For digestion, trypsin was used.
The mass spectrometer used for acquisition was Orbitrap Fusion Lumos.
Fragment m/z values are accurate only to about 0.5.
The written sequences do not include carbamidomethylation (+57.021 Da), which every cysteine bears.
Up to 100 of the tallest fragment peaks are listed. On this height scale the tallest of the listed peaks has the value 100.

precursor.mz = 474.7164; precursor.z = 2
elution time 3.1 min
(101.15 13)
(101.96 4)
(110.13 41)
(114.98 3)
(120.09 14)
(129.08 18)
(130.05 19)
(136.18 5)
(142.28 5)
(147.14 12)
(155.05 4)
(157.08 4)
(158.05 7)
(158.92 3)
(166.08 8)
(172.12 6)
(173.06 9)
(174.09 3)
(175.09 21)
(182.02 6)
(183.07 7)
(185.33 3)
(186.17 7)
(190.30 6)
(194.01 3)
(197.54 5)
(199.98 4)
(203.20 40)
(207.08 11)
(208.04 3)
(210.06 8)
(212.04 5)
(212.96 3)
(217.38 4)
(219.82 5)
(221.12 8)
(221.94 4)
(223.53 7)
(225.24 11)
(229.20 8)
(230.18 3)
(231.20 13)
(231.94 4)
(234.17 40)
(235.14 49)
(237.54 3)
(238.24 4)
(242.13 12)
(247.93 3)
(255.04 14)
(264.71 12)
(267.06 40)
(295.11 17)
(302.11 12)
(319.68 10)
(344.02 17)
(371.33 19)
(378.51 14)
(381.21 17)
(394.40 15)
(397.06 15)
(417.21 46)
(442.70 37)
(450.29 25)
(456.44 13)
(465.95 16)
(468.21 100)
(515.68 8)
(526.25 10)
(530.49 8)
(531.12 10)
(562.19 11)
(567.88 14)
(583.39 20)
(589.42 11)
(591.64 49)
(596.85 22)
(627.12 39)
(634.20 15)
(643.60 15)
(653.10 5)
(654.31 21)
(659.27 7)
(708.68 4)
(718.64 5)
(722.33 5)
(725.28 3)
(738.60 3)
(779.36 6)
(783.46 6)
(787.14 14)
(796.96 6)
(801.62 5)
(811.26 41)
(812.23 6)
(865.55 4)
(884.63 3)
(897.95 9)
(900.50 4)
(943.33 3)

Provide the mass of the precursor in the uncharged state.
947.418 Da, found by subtracting 1.00728 from the m/z and multiplying the difference by 2.

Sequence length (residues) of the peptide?
8 residues in total.

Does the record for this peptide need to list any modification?
Yes. The peptide carries the following: oxidation on M1.

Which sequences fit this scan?
M(+15.99)FADPHSK - near certain

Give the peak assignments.
immonium H 110.13, y1-H2O 129.08, y1-NH3 130.05, y1 147.14, y2 234.17, a2 267.06, b2 295.11, y3 371.33, y4-H2O 450.29, precursor-H2O^2 465.95, y4 468.21, y5 583.39, y6 654.31, y7-H2O 783.46

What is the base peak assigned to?
You are looking at y4 at m/z 468.21, which corresponds to the last 4 residues (PHSK), charge 1+.